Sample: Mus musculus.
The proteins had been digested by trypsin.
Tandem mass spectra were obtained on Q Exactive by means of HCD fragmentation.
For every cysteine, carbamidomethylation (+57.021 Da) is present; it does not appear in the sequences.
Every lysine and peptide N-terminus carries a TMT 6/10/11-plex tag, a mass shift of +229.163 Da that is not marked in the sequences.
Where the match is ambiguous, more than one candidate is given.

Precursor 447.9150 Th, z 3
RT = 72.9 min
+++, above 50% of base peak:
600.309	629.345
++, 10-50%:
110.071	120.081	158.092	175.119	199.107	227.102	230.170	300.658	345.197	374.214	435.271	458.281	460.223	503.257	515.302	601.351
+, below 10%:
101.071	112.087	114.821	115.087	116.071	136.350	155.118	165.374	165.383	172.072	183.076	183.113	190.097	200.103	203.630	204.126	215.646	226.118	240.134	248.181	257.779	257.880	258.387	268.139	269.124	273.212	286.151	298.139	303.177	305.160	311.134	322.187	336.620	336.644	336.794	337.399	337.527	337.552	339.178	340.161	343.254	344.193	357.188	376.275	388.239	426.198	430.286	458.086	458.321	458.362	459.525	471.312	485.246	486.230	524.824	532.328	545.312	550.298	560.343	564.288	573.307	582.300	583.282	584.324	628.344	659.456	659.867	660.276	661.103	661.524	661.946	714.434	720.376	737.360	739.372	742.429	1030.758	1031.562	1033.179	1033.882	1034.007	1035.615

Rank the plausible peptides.
DLGNLPEAQR (very strong)

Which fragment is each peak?
Imm-Q 101.07
Imm-R-NH3 112.09
y1-NH3 158.09
internal GN 172.07
y1 175.12
internal PE-CO 199.11
internal AQ 200.10
internal PE 227.10
cleaved tag 230.17
y2-NH3 286.15
internal PEA 298.14
y5^2+ 300.66
y2 303.18
b1 345.20
y3-NH3 357.19
y3 374.21
internal PEAQ 426.20
a2 430.29
b2 458.28
y4-H2O 485.25
y4-NH3 486.23
y4 503.26
b3 515.30
y5-H2O 582.30
y5-NH3 583.28
y5 600.31
a4 601.35
b4 629.35
a5 714.43
b5 742.43

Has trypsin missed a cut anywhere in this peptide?
No, none.

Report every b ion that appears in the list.
b1, b2, b3, b4 and b5.